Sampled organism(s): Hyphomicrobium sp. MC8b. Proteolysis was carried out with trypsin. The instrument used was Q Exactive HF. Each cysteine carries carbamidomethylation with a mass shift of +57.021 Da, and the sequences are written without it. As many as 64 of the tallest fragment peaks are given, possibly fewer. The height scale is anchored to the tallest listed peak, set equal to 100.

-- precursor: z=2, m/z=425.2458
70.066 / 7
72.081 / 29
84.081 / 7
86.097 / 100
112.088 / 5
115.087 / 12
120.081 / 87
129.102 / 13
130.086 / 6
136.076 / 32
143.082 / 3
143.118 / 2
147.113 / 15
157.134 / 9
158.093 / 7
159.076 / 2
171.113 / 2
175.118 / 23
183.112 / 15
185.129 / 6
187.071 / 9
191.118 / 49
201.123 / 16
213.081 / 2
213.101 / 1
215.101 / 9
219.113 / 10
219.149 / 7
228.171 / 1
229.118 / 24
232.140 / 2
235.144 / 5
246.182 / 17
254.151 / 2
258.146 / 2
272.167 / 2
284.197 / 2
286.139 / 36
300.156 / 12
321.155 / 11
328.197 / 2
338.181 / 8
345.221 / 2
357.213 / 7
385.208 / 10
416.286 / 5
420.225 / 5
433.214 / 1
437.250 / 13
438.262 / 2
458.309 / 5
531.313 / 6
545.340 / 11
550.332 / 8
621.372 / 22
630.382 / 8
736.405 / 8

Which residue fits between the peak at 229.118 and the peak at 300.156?
Difference 71.038, in line with alanine (A) (residue mass 71.037).

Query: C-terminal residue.
R, arginine.

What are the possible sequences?
LDALVYR [near certain, 99%]

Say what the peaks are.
{"imm. V": 72.081, "imm. L/I": 86.097, "imm. R-NH3": 112.088, "imm. Y": 136.076, "internal-AL-CO": 157.134, "y1-NH3": 158.093, "internal-DA-CO": 159.076, "y1": 175.118, "internal-AL": 185.129, "internal-DA": 187.071, "a2": 201.123, "b2": 229.118, "internal-ALV": 284.197, "b3": 300.156, "y2-NH3": 321.155, "y2": 338.181, "y3-NH3": 420.225, "y3": 437.250, "y4": 550.332, "y5": 621.372, "y6": 736.405}

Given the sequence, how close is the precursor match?
The theoretical value, m/z 425.2451, yields a relative error of +1.7 ppm.

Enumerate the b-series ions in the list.
b2 and b3.